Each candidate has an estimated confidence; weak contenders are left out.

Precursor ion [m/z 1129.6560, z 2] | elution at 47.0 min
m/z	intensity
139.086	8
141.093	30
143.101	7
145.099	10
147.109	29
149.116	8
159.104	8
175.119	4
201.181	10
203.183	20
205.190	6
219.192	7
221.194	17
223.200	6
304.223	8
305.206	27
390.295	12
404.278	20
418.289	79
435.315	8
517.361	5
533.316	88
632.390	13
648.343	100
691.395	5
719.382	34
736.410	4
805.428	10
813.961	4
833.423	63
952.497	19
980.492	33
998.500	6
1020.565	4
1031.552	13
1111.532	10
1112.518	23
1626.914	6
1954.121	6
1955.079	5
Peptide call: (itraq8)-VLDYK(itraq8)PVMITEVSR, probability 0.90
Modifications: an iTRAQ 8-plex tag on the N-terminus and an iTRAQ 8-plex tag on K5
Formula: C88[13C]14H172N24[15N]2O28S
Theoretical neutral mass: 2257.2965 Da
Precursor error: +0.4 ppm
Share of listed intensity explained: 8%
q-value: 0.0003
From protein: Staphylococcal nuclease domain-containing protein 1 (C7M84_008091, A0A423TAD8)
Position in protein: 998-1011
Peak assignments: 175.119 (y1); 404.278 (b1); 517.361 (b2); 632.390 (b3); 813.961 (y11^2+); 1031.552 (y9); 1626.914 (y11)

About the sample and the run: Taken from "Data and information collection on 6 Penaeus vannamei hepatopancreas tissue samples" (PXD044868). Sample origin: Penaeus vannamei. Sample conditions: material: hepatopancreas; treatment: white spot syndrome virus infection; time: 12 h post infection. The digestion used trypsin. MS used: Q Exactive HF.